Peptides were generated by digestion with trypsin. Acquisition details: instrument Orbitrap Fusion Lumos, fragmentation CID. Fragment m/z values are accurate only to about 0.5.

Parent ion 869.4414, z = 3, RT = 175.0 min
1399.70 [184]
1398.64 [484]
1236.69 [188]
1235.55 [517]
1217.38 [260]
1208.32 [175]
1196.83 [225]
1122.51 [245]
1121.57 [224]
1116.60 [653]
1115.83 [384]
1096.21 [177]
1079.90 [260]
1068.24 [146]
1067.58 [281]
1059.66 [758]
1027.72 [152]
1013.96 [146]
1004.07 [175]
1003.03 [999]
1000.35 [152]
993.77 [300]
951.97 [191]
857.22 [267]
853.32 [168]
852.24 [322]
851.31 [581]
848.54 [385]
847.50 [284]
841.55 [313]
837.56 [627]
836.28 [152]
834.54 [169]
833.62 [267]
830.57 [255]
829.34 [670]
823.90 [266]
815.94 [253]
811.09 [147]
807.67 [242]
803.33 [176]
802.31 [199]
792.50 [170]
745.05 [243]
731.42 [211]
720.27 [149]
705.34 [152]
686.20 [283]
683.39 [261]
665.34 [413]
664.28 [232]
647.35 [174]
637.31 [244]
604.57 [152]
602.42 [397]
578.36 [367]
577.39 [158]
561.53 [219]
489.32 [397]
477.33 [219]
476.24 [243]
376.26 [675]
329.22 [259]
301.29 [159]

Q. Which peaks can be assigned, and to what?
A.
376.26,y1 +K[+229.1629]
489.32,y2 +L
602.42,y3 +L
731.42,y4 +E
1121.57,y7 +M[+15.9949]DQ
561.53,y7++
686.20,y9++ +YS
807.67,y11++ +EI
951.97,y14++ +SSN
705.34,b4
792.50,b5 +S
1122.51,b8 +SNE
1235.55,b9 +I
1398.64,b10 +Y
1003.03,b15++
1059.66,b16++ +L
841.55,y5-H2O
578.36,a3
1115.83,y17++ or b17++
1236.69,b9 13C
1399.70,b10 13C

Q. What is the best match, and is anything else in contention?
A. [+229.1629]-FDNVSSNEIYSM[+15.9949]DQELLK[+229.1629] (high)

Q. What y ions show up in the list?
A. y1, y2, y3, y4, y7, y9, y11 and y14.

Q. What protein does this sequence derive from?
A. La-related protein 1 (Larp1, Q6ZQ58), residues 362 to 379.